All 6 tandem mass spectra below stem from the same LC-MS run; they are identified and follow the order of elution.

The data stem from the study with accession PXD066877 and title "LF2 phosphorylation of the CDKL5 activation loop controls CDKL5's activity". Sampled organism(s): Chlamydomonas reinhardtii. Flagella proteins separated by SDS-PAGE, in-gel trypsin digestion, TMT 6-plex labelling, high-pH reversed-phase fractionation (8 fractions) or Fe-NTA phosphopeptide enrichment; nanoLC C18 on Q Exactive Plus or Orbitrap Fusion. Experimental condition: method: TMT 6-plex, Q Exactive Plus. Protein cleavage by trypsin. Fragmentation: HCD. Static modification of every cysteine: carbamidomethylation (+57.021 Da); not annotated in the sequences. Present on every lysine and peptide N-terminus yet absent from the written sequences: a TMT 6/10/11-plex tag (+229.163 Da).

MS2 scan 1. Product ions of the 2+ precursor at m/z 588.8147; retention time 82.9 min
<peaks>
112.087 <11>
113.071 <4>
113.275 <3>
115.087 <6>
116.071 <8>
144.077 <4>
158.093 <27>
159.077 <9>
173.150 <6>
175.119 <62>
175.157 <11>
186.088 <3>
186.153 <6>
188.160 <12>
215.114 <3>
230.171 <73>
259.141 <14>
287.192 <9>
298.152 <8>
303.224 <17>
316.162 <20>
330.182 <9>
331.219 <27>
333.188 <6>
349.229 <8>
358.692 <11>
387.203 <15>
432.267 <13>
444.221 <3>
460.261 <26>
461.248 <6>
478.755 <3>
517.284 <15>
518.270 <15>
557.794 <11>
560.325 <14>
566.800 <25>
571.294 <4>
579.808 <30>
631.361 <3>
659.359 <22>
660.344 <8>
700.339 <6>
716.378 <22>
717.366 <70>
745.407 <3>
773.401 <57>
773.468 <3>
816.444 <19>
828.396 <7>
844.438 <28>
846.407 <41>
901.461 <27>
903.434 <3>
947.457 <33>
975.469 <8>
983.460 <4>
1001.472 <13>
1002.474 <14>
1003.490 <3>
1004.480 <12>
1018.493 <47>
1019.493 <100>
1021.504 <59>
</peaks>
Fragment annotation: 112.087 imm(R-NH3) | 158.093 y1-NH3 | 159.077 GT internal | 175.119 y1 | 186.088 AGG internal | 230.171 whole tag | 259.141 y2-NH3 | 303.224 a1 | 316.162 y3-NH3 | 331.219 b1 | 333.188 y3 | 387.203 y4-NH3 | 432.267 a2 | 444.221 y5-NH3 | 460.261 b2 | 461.248 y5 | 517.284 b3 | 518.270 y6 | 571.294 y7-H2O | 579.808 parent-H2O 2+ | 631.361 a5 | 659.359 b5 | 660.344 y8 | 700.339 y9-NH3 | 716.378 b6 | 717.366 y9 | 745.407 a7 | 773.401 b7 | 816.444 a8 | 828.396 y10-H2O | 844.438 b8 | 846.407 y10 | 901.461 b9
Best match: TEGAAGGAGTR, 99%
Share of listed intensity explained: 61%
Cleavages seen: 9 of 10
Protein match: Dynein-1-beta heavy chain, flagellar inner arm I1 complex (DHC10, Q9MBF8)
Position in protein: 4226-4236
Measured neutral mass: 1175.615 Da
Order not fixed by the main ion series: none

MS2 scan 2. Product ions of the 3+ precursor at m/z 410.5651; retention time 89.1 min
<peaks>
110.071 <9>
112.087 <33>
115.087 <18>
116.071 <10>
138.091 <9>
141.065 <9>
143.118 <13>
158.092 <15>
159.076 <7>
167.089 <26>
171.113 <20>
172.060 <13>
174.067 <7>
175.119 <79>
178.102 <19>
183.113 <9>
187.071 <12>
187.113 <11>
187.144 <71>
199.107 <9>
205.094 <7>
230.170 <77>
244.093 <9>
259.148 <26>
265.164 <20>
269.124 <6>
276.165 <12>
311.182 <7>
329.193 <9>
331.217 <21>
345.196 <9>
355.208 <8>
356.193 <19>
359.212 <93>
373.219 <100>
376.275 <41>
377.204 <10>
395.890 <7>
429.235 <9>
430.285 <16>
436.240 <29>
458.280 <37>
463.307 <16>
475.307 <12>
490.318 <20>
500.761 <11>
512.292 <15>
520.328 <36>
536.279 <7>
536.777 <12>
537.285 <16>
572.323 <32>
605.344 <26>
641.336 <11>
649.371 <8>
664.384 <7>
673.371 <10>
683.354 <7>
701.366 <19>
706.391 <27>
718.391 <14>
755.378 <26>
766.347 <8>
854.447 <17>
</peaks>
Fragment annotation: 112.087 imm(R-NH3) | 158.092 y1-NH3 | 171.113 PT-CO internal | 175.119 y1 | 187.113 y3 2+ | 199.107 PT internal | 230.170 whole tag | 244.093 NE internal | 265.164 y4 2+ | 276.165 y2 | 331.217 a1 | 355.208 y3-H2O | 356.193 y3-NH3 | 359.212 b1 | 373.219 y3 | 429.235 b5 2+ | 430.285 a2 | 436.240 y7 2+ | 458.280 b2 | 512.292 y4-NH3 | 572.323 b3 | 641.336 y5-NH3 | 673.371 a4 | 683.354 b4-H2O | 701.366 b4 | 755.378 y6-NH3 | 854.447 y7-NH3
Best match: EVNERPTR, 99%
Share of listed intensity explained: 57%
Cleavages seen: 7 of 7
Protein match: Phospholipid-transporting ATPase (CHLRE_12g536050v5, A0A2K3D566)
Position in protein: 113-120
Measured neutral mass: 1228.673 Da
Order not fixed by the main ion series: none

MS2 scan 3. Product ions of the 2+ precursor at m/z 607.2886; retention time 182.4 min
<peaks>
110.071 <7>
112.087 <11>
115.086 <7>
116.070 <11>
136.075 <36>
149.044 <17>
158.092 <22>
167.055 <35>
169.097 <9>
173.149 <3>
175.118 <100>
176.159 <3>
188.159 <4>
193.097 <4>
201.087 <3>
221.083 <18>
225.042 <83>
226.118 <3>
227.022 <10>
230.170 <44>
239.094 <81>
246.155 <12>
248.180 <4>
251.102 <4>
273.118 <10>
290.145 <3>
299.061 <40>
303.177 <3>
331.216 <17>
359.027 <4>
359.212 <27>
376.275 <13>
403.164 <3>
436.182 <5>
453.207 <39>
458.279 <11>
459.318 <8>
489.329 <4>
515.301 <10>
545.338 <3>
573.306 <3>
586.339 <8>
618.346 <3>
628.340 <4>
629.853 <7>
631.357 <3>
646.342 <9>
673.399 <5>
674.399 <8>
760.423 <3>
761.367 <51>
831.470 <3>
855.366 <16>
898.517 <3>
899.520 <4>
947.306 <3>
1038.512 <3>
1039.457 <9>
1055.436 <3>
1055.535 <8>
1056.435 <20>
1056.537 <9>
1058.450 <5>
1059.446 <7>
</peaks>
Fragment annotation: 112.087 imm(R-NH3) | 136.075 imm(Y) | 158.092 y1-NH3 | 175.118 y1 | 230.170 whole tag | 273.118 y2-NH3 | 290.145 y2 | 331.216 a1 | 359.212 b1 | 403.164 VGMD internal | 436.182 y3-NH3 | 453.207 y3 | 458.279 b2 | 515.301 b3 | 618.346 a4 | 646.342 b4 | 761.367 b5 | 855.366 y7 | 1039.457 b7
Best match: EVGMDYDR, 99%
Share of listed intensity explained: 46%
Cleavages seen: 7 of 7
Measured neutral mass: 1212.563 Da
Order not fixed by the main ion series: none

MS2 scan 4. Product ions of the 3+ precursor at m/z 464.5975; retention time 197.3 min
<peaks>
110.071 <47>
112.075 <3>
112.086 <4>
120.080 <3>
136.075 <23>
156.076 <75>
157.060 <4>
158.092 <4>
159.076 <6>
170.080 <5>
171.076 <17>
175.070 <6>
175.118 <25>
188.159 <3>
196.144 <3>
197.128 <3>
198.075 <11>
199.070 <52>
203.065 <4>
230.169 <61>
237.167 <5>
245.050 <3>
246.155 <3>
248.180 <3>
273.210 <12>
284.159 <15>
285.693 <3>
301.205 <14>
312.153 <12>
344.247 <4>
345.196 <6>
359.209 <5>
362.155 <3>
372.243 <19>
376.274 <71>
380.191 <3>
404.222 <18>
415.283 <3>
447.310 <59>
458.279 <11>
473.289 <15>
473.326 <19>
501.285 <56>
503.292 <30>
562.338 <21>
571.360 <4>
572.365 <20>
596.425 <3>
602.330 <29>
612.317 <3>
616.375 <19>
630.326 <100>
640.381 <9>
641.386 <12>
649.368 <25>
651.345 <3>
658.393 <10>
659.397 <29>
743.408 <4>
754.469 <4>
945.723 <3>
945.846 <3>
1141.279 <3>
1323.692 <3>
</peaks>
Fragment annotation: 230.169 whole tag | 273.210 a1 | 301.205 b1 | 344.247 a2 | 372.243 b2 | 376.274 y1 | 447.310 y2 | 473.289 a3 | 501.285 b3 | 562.338 y3 | 602.330 a4 | 612.317 b4-H2O | 630.326 b4 | 649.368 y4 | 743.408 b5
Best match: AAEELSDAK, 99%
Share of listed intensity explained: 47%
Cleavages seen: 8 of 8
Protein match: Uncharacterized protein (CHLRE_12g542700v5, A0A2K3D6S4)
Position in protein: 985-993
Measured neutral mass: 1390.771 Da
Order not fixed by the main ion series: none

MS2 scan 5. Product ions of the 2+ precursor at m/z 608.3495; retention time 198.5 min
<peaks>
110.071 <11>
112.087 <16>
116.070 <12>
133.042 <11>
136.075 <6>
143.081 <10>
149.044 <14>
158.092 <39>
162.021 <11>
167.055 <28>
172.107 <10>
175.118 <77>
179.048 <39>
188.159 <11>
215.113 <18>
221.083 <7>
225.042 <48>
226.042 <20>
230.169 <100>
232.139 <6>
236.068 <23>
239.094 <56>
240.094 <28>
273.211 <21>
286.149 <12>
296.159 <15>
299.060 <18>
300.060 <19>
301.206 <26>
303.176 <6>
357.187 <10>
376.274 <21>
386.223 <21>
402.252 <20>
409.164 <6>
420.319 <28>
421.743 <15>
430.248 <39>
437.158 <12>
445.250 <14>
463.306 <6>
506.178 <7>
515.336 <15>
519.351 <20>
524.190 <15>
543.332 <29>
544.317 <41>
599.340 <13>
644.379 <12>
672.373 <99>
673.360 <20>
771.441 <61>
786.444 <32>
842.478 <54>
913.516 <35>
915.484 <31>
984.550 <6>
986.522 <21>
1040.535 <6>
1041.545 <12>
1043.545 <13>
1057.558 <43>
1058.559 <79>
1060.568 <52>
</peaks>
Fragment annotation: 112.087 imm(R-NH3) | 143.081 AA internal | 158.092 y1-NH3 | 175.118 y1 | 215.113 y2-NH3 | 230.169 whole tag | 232.139 y2 | 273.211 a1 | 286.149 y3-NH3 | 301.206 b1 | 303.176 y3 | 357.187 y4-NH3 | 402.252 a2 | 430.248 b2 | 445.250 y5 | 515.336 a3 | 543.332 b3 | 544.317 y6 | 599.340 parent-H2O 2+ | 644.379 a4 | 672.373 b4 | 673.360 y7 | 771.441 b5 | 786.444 y8 | 842.478 b6 | 913.516 b7 | 915.484 y9 | 984.550 b8
Best match: AELEVAAAGR, 99%
Share of listed intensity explained: 53%
Cleavages seen: 9 of 9
Protein match: Dynein heavy chain (CHLRE_01g021950v5, A0A2K3E6A9)
Position in protein: 4312-4321
Measured neutral mass: 1214.684 Da
Order not fixed by the main ion series: none

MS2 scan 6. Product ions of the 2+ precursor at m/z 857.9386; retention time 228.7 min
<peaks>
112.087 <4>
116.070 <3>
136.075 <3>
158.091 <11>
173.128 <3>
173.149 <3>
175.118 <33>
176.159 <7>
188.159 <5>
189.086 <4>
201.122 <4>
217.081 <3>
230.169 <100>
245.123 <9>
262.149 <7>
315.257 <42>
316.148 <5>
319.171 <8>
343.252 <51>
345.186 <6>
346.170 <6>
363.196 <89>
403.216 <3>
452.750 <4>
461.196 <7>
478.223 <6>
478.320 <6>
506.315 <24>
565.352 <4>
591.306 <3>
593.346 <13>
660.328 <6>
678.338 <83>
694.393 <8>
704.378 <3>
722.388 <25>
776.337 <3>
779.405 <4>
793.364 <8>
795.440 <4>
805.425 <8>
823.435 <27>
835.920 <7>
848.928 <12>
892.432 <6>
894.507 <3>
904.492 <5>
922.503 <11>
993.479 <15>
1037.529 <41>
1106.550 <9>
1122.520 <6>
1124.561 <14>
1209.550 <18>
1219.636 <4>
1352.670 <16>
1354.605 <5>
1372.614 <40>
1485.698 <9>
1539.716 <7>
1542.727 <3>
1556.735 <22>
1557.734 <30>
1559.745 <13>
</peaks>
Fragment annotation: 112.087 imm(R-NH3) | 136.075 imm(Y) | 158.091 y1-NH3 | 173.128 TV-CO internal | 175.118 y1 | 189.086 TS internal | 201.122 TV internal | 217.081 SE internal | 230.169 whole tag | 245.123 y2-NH3 | 262.149 y2 | 315.257 a1 | 316.148 TVD internal | 343.252 b1 | 345.186 y3-H2O | 346.170 y3-NH3 | 363.196 y3 | 461.196 y4-NH3 | 478.223 y4 | 478.320 a2 | 506.315 b2 | 565.352 a3 | 591.306 y5 | 593.346 b3 | 660.328 y6-H2O | 678.338 y6 | 694.393 a4 | 704.378 b4-H2O | 722.388 b4 | 776.337 y7-NH3 | 793.364 y7 | 795.440 a5 | 805.425 b5-H2O | 823.435 b5 | 848.928 parent-H2O 2+ | 892.432 y8 | 894.507 a6 | 904.492 b6-H2O | 922.503 b6 | 993.479 y9 | 1037.529 b7 | 1106.550 b8-H2O | 1122.520 y10 | 1124.561 b8 | 1209.550 y11 | 1219.636 b9-H2O | 1352.670 b10 | 1354.605 y12-H2O | 1372.614 y12
Best match: IYSETVDSIDTSR, 99%
Share of listed intensity explained: 86%
Cleavages seen: 12 of 12
Protein match: Thioredoxin reductase (CHLRE_07g355600v5, A0A2K3DLM9)
Position in protein: 85-97
Measured neutral mass: 1713.863 Da
Order not fixed by the main ion series: none